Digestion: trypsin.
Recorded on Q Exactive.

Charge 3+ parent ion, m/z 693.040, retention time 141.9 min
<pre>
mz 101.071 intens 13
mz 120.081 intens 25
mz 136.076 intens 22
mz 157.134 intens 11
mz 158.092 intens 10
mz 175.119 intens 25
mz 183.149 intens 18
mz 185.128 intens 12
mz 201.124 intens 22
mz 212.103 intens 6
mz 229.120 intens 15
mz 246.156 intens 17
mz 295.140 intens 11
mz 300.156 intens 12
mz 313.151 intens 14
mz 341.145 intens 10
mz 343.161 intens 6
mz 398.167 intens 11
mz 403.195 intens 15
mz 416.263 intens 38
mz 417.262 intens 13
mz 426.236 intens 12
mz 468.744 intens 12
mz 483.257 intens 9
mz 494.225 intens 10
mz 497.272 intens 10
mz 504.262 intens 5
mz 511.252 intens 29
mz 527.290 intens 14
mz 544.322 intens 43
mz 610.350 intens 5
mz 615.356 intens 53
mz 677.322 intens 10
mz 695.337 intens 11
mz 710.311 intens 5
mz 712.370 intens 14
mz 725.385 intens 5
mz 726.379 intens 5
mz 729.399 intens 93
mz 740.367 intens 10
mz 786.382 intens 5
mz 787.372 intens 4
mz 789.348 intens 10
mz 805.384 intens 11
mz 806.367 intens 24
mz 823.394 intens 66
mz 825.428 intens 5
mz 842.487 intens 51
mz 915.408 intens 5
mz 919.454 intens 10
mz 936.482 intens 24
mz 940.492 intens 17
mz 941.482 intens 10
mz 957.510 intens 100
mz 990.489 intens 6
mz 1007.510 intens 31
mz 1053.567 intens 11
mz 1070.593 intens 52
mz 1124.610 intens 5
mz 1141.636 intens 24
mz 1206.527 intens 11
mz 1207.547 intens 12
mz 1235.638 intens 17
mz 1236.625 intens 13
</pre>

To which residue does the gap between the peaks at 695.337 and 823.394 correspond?
The interval measures 128.057 and matches glutamine (Q), residue mass 128.059.

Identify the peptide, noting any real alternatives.
IGPNEPSQLAIDLNAQGLAR
Conf.: 99%
Also possible: none

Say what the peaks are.
y(1)+ 175.119
y(2)+ 246.156
y(4)+ 416.263
y(5)+ 544.322
y(6)+ 615.356
y(7)+ 729.399
y(8)+ 842.487
y(9)+ 957.510
y(10)+ 1070.593
y(11)+ 1141.636
b(5)+ 511.252
b(7)+ 695.337
b(8)+ 823.394
b(9)+ 936.482
b(10)+ 1007.510
b(12)+ 1235.638
y(1)-NH3+ 158.092
y(5)-NH3+ 527.290
y(7)-NH3+ 712.370
y(9)-NH3+ 940.492
y(10)-NH3+ 1053.567
y(11)-NH3+ 1124.610
b(5)-NH3+ 494.225
b(7)-H2O+ 677.322
b(8)-H2O+ 805.384
b(8)-NH3+ 806.367
b(9)-NH3+ 919.454
b(10)-NH3+ 990.489
a(5)+ 483.257
int(LA-CO) 157.134
int(LA) 185.128
int(ID-CO) 201.124
int(PN) 212.103
int(ID) 229.120
int(PSQ-H2O) 295.140
int(AID) 300.156
int(PSQ) 313.151
int(PNE) 341.145
int(DLN) 343.161
int(GPNE) 398.167
int(PSQL) 426.236
int(PSQLA) 497.272
immonium Q 101.071